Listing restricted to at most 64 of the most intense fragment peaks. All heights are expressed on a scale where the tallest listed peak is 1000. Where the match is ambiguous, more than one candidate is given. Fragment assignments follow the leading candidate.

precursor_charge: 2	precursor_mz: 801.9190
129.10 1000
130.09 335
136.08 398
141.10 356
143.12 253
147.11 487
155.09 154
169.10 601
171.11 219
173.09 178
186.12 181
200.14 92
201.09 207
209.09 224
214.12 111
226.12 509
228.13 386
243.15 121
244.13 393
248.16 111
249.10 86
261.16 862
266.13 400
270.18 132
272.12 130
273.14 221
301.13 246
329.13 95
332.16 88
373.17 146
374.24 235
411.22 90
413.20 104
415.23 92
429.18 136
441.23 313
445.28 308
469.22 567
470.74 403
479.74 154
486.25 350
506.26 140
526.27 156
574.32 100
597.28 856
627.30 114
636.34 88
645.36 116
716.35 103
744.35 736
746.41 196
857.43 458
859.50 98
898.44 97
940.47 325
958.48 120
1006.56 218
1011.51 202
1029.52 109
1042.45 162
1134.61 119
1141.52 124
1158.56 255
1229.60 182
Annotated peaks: 147.11 [y1 +K] | 261.16 [y2 +N] | 374.24 [y3 +L] | 445.28 [y4 +A] | 574.32 [y5 +E] | 645.36 [y6 +A] | 746.41 [y7 +T] | 859.50 [y8 +I] | 1006.56 [y9 +F] | 1134.61 [y10 +Q] | 636.34 [y11++ +H] | 169.10 [b2 +(+26.02)-AA] | 332.16 [b3 +Y] | 469.22 [b4 +H] | 597.28 [b5 +Q] | 744.35 [b6 +F] | 857.43 [b7 +I] | 958.48 [b8 +T] | 479.74 [b8++] | 1029.52 [b9 +A] | 1158.56 [b10 +E] | 1229.60 [b11 +A] | 129.10 [y1-H2O] | 130.09 [y1-NH3] | 243.15 [y2-H2O] | 244.13 [y2-NH3] | 940.47 [b8-H2O] | 470.74 [b8-H2O++] | 1011.51 [b9-H2O] | 506.26 [b9-H2O++] | 141.10 [a2] | 441.23 [a4] | 716.35 [a6] | 173.09 [internal TA] | 200.14 [internal LN-CO] | 201.09 [internal AE] | 228.13 [internal LN] | 266.13 [internal HQ] | 272.12 [internal AEA] | 273.14 [internal YH-CO] | 301.13 [internal YH] | 373.17 [internal TAEA] | 413.20 [internal HQF] | 136.08 [imm(Y)]
ID: (+26.02)-AAYHQFITAEALNK
Posterior probability: 0.85
Alternatives: anything else (prob. 0.15)
Modifications: an acetaldehyde adduct on the N-terminus | Monoisotopic mass: 1601.8202 Da | Error: +2.0 ppm | Cleavages seen: 12 of 13 | Source protein: Conserved domain protein (TDE_2737, Q73J39) | Residues: 210-223

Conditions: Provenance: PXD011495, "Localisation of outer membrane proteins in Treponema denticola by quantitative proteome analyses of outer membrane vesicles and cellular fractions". Source organism: Treponema denticola ATCC 35405. The sample: strain: ATCC 35405. The proteins were cleaved with trypsin. The mass spectrometer used was Q Exactive, with HCD as the fragmentation method.